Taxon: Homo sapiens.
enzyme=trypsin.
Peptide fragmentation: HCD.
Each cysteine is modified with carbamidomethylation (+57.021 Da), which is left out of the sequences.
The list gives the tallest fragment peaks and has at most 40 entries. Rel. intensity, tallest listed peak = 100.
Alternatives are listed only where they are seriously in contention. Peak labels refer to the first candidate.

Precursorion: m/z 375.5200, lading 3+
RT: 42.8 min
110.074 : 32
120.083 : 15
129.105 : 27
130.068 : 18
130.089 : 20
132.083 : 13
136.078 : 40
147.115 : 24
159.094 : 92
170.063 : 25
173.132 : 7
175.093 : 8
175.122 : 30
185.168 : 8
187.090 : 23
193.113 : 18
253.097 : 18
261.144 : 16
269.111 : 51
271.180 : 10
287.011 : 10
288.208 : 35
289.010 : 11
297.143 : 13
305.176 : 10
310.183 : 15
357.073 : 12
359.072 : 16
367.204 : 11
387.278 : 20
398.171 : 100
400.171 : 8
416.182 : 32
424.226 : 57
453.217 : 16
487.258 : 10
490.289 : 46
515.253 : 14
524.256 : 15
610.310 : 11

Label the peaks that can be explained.
147.115 is y1, 310.183 is y2, 367.204 is y3, 424.226 is y4, 610.310 is y5, 269.111 is b2, 416.182 is b3, 515.253 is b4, 129.105 is y1-H2O, 130.089 is y1-NH3, 297.143 is y5-NH3++, 398.171 is b3-H2O, 487.258 is a4, 110.074 is imm(H), 120.083 is imm(F), 136.078 is imm(Y), 159.094 is imm(W)

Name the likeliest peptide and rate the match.
HMFVWGGYK [very high, 99%]

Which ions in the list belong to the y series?
y1, y2, y3, y4 and y5.

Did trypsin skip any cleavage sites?
No missed cleavages.

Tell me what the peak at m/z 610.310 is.
m/z 610.310 is due to y5, that is, the last 5 residues (WGGYK), charge 1+.

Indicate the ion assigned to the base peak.
The peak at m/z 398.171 is assigned to b3-H2O, which represents the first 3 residues (HMF), charge 1+ after loss of water.